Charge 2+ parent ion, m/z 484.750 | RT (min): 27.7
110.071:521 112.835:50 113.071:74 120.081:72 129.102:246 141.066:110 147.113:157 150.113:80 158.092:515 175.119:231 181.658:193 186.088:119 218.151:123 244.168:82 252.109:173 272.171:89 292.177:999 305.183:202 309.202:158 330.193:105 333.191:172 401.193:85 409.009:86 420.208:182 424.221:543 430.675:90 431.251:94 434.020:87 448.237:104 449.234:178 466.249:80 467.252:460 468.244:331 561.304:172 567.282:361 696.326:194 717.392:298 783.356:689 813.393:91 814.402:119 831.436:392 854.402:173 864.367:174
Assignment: HNGVLDSAR (confidence 0.99)
Mods: none | Chemical formula: C39H65N15O14 | Monoisotopic mass: 967.4835 Da | Intensity explained: 27% | Cleavages seen: 5 of 8 | From protein: Endolytic murein transglycosylase (mltG, I6XEK6) | Location: 409-417 | Measured neutral mass: 967.485 Da | Stretches of unproven order: G3-V4, L5-D6, S7-A8
Fragment assignments:
immonium H	110.071
y1-NH3	158.092
y8	831.436
y7	717.392
y1	175.119
b2	252.109
y3	333.191
y5	561.304
y8-NH3	814.402
Likely interfering peptide: NASEFDSAK [z=2] - y1 147.113, b2 186.088, y2 218.151, y3 305.183, y4 420.208, y5 567.282, y6 696.326, y7 783.356

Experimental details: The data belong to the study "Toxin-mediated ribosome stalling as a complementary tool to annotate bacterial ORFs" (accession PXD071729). The sample originates from Mycobacterium tuberculosis H37Rv. Enzyme used for proteolysis: trypsin. For these measurements the instrument was Orbitrap Eclipse.